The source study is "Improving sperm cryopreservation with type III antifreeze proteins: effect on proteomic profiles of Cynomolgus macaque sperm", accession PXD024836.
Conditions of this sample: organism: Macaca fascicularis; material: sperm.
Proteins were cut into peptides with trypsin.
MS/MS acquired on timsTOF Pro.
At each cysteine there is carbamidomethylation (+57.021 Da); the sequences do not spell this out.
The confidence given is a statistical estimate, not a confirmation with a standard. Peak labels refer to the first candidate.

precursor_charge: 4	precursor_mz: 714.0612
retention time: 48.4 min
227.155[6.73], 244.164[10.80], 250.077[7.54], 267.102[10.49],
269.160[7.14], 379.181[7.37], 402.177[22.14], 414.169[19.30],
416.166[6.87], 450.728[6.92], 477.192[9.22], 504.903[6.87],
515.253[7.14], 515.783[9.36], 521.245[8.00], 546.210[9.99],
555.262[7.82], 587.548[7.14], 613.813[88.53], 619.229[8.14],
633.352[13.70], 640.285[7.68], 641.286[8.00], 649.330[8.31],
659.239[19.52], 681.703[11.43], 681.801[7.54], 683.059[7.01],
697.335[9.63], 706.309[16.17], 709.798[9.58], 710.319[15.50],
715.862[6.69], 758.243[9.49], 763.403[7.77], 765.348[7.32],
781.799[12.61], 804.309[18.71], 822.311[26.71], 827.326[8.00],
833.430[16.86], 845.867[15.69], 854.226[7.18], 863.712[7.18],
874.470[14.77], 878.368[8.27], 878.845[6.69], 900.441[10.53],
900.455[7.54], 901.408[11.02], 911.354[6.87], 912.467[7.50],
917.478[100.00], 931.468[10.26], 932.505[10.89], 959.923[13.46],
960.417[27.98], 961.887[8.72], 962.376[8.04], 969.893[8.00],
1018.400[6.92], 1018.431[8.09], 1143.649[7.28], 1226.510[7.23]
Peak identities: 244.164 [y2 +PK], 633.352 [y5 +FEL], 833.430 [y7 +AE], 932.505 [y8 +V], 765.348 [y12 2+], 959.923 [y15 2+ +TQC], 640.285 [y15 3+], 681.801 [y21 4+], 267.102 [b2 +EH], 414.169 [b3 +F], 822.311 [b6 +MNY], 804.309 [b6-H2O], 1018.431 [b8-H2O], 709.798 [parent-NH3 4+], 960.417 [y15 2+ isotope]
Plausible peptides: {"EHFMNYLTQCHCYHVAEFELPK": "90%"}
Chemical formula: C128H181N33O36S3 | Backbone bonds with an ion: 10 of 21 | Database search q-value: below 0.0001